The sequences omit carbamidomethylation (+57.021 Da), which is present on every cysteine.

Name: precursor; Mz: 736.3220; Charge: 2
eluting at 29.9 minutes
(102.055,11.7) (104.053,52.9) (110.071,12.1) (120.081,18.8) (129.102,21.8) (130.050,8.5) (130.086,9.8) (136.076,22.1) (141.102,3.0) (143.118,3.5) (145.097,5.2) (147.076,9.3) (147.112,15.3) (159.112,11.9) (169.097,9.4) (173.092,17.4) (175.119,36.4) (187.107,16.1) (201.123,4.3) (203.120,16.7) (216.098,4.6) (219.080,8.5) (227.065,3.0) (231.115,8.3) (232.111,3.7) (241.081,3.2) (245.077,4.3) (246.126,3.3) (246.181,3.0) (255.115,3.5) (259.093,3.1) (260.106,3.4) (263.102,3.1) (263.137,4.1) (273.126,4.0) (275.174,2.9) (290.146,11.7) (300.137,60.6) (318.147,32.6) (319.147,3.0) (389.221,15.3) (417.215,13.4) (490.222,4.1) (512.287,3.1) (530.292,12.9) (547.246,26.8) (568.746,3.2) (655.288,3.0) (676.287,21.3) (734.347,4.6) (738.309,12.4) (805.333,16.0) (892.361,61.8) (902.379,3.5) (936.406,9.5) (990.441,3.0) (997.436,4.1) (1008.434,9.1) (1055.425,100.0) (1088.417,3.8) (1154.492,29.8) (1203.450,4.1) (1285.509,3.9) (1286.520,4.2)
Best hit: VSMVYSEEGAEDR (very strong)
Elemental formula: C60H94N16O25S | Theoretical neutral mass: 1470.6297 Da | Error: -0.2 ppm | Explained intensity: 71% | Bonds covered: 10 of 12 | From protein: Structural maintenance of chromosomes protein 1A (SMC1A, Q14683) | Taxon: Homo sapiens | Neutral mass: 1470.629 Da
Assigned peaks: 175.119 is y_1, 290.146 is y_2, 490.222 is y_4, 547.246 is y_5, 676.287 is y_6, 805.333 is y_7, 892.361 is y_8, 1055.425 is y_9, 1154.492 is y_10, 187.107 is b_2, 318.147 is b_3, 417.215 is b_4, 568.746 is y_10-18^2+, 169.097 is b_2-18, 300.137 is b_3-18, 159.112 is a_2, 389.221 is a_4, 203.120 is internal MV-28, 219.080 is internal SM, 227.065 is internal ED-18, 231.115 is internal MV, 241.081 is internal EE-18, 245.077 is internal ED, 259.093 is internal EE, 263.137 is internal VY, 102.055 is E immonium, 104.053 is M immonium, 136.076 is Y immonium

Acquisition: Sample: Homo sapiens. Sample details: strain: K562; treatment: none (nuclear proteome); extract: nuclear extract, FASP digest; method: label-free, SAX fractionation; fraction: SAX pH 3. These are HCD spectra.